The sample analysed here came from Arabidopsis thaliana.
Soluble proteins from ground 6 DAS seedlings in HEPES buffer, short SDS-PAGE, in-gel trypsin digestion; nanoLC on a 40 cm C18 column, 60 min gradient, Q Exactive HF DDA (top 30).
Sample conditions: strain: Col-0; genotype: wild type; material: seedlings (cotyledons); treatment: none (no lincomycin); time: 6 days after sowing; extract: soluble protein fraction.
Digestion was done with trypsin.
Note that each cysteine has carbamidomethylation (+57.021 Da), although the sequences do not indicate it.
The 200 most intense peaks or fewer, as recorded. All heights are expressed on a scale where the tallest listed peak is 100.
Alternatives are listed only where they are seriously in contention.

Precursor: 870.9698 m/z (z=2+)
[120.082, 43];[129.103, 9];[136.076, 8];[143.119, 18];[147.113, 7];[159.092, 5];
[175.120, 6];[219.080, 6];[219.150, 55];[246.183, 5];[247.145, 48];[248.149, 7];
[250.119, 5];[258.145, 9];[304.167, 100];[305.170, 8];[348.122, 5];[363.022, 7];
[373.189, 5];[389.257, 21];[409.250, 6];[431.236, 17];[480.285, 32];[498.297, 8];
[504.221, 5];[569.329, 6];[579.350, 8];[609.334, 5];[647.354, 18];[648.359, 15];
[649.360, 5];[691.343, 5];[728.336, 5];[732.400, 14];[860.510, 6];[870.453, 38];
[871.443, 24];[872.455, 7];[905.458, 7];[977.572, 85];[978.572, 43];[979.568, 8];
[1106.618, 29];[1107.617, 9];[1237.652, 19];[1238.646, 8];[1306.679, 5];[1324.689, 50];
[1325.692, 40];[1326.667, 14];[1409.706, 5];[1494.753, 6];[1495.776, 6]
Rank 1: VFGISMEPSTLVAYVK (confidence 99%)
PTMs: none; Chemical formula: C81H129N17O23S; Calculated mass: 1739.9168 Da; Mass error: +4.7 ppm; Cleavages seen: 11 of 15; Neutral mass: 1739.925 Da; Residues the ladder does not order: V1-F2, P8-L11
Peak annotations:
| m/z | ion |
|---|---|
| 147.113 | y1 +K |
| 246.183 | y2 +V |
| 409.250 | y3 +Y |
| 480.285 | y4 +A |
| 579.350 | y5 +V |
| 977.572 | y9 |
| 1106.618 | y10 +E |
| 1237.652 | y11 +M |
| 1324.689 | y12 +S |
| 247.145 | b2 +VF |
| 304.167 | b3 +G |
| 1495.776 | b14 |
| 129.103 | y1-H2O |
| 1306.679 | y12-H2O |
| 219.150 | a2 |
| 219.080 | int(SM) |
| 258.145 | int(GIS) |
| 348.122 | int(SME) |
| 498.297 | int(PSTLV) |
| 569.329 | int(PSTLVA) |
| 120.082 | F immonium |
| 136.076 | Y immonium |
| 248.149 | b2 isotope |
| 305.170 | b3 isotope |
| 978.572 | y9 isotope |
| 979.568 | y9 2nd isotope |
| 1107.617 | y10 isotope |
| 1238.646 | y11 isotope |
| 1325.692 | y12 isotope |